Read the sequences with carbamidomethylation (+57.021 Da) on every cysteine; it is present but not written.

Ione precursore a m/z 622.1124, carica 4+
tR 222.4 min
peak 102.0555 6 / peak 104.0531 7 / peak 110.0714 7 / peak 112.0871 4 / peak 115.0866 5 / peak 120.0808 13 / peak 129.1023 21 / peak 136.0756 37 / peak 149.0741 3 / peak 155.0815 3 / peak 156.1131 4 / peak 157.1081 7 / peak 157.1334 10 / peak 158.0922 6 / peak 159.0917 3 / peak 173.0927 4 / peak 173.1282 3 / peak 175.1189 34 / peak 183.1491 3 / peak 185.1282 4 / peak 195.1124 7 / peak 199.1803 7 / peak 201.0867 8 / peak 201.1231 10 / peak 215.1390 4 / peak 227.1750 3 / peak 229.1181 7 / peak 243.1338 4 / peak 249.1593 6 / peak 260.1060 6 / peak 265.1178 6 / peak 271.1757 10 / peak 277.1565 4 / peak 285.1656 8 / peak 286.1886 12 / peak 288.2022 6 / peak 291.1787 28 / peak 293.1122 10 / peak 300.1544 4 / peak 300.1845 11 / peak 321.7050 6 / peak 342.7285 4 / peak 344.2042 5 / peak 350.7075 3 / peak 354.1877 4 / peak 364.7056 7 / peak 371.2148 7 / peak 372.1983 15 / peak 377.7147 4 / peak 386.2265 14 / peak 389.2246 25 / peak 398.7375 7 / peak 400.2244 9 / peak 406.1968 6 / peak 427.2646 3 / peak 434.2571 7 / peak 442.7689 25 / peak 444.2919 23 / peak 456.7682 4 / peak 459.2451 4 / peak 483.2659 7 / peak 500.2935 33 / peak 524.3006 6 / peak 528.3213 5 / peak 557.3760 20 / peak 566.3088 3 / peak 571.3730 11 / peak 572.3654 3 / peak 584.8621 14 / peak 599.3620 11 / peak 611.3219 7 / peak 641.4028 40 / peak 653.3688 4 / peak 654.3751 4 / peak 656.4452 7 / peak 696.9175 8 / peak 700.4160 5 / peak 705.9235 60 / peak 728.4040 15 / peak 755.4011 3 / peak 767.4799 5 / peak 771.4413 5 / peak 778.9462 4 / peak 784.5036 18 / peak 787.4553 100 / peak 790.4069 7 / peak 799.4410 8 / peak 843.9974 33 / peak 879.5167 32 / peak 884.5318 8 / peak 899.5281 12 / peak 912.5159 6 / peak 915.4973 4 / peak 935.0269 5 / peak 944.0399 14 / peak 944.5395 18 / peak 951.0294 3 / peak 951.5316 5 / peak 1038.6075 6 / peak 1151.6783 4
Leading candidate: RQSKVEALYELLRDQVLGVLR
Probability: 99%
Formula: C110H189N33O32; Calculated mass: 2484.4176 Da; Mass error: +1.1 ppm; Share of listed intensity explained: 74%; Protein match: Tumor necrosis factor alpha-induced protein 2 (TNFAIP2, Q03169); Species: Homo sapiens; Neutral mass: 2484.420 Da
Interpreted peaks:
  175.1189 y1
  288.2022 y2
  444.2919 y4
  557.3760 y5
  656.4452 y6
  784.5036 y7
  899.5281 y8
  528.3213 y9^2
  584.8621 y10^2
  641.4028 y11^2
  705.9235 y12^2
  787.4553 y13^2
  843.9974 y14^2
  879.5167 y15^2
  944.0399 y16^2
  285.1656 b2
  372.1983 b3
  500.2935 b4
  599.3620 b5
  300.1845 b5^2
  728.4040 b6
  364.7056 b6^2
  799.4410 b7
  400.2244 b7^2
  456.7682 b8^2
  915.4973 b15^2
  157.1081 y1-18
  158.0922 y1-17
  271.1757 y2-17
  427.2646 y4-17
  767.4799 y7-17
  1038.6075 y9-17
  1151.6783 y10-17
  696.9175 y12-18^2
  778.9462 y13-17^2
  935.0269 y16-18^2
  354.1877 b3-18
  483.2659 b4-17
  291.1787 b5-18^2
  344.2042 a3
  771.4413 a7
  157.1334 internal-AL-28
  173.0927 internal-EA-28
  185.1282 internal-AL
  199.1803 internal-LL-28
  201.0867 internal-EA
  201.1231 internal-VE-28
  215.1390 internal-EL-28
  227.1750 internal-LL
  229.1181 internal-VE
  243.1338 internal-EL
  249.1593 internal-LY-28
  265.1178 internal-YE-28
  277.1565 internal-LY
  293.1122 internal-YE
  300.1544 internal-VEA
  406.1968 internal-LYE
  102.0555 imm(E)
  112.0871 imm(R-17)
  136.0756 imm(Y)
  944.5395 y16^2 isotope

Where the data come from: This sample is of Homo sapiens origin. Sample details: material: fibroblast cells; treatment: interleukin 1-beta; extract: nuclear protein fraction; method: data-dependent LC-MS/MS, Q Exactive, label-free. Cleaved with trypsin. The fragmentation method was HCD.